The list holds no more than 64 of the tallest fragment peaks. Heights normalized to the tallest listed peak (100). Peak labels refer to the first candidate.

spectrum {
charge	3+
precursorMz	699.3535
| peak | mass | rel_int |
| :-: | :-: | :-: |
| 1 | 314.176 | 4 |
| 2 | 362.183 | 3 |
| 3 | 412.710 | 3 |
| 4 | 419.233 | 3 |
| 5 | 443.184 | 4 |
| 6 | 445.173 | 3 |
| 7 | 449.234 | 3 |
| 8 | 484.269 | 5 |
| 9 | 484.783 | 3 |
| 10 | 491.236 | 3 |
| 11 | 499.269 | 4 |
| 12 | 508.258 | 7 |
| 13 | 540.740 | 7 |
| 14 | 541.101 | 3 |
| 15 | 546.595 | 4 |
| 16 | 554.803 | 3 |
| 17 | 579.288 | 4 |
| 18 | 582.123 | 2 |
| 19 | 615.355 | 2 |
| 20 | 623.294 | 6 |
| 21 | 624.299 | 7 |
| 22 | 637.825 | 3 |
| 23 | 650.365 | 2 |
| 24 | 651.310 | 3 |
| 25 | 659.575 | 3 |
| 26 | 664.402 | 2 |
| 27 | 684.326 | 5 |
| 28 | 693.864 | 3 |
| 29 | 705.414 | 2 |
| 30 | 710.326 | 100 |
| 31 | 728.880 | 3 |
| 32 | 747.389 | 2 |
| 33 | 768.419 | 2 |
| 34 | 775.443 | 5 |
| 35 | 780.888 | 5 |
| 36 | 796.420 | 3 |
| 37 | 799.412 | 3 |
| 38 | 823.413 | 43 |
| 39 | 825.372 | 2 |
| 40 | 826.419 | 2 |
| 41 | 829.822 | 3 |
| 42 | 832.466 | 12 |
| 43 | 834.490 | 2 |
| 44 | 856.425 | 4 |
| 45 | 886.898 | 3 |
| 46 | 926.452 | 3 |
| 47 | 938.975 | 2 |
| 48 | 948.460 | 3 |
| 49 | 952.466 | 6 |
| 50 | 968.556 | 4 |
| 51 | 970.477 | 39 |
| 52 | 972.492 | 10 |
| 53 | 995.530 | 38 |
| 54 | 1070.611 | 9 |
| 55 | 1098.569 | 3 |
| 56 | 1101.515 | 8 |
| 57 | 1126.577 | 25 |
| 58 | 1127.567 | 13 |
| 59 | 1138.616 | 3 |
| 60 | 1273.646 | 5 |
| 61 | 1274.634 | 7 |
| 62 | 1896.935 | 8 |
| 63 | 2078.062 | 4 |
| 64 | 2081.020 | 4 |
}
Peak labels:
623.294: y4
710.326: y5 +S
823.413: y6 +L
970.477: y7 +F
1101.515: y8 +M
948.460: y16^2
775.443: b8
832.466: b9 +G
995.530: b10 +Y
1126.577: b11 +M
1273.646: b12 +F
693.864: b13^2 +L
491.236: y3-NH3
952.466: y7-H2O
615.355: b6-H2O
1098.569: a11
Top candidate: SIVVHPAAGYMFLSDWFR
ID confidence: 99%
Mods: none; Elemental formula: C100H142N24O24S; Calculated monoisotopic mass: 2095.0350 Da; Precursor error: +1.8 ppm; Cleavages seen: 8 of 17; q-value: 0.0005; Species: Mus musculus; Order not shown by the fragments: S1-I2, V3-A8, D15-R18

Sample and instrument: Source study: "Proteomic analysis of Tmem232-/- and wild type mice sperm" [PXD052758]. The biological source of the sample is Mus musculus. Enzymatic digestion was performed using trypsin. Mass spectrometer: timsTOF Pro. Fragment peaks have been charge-reduced to 1+ wherever their charge could be determined.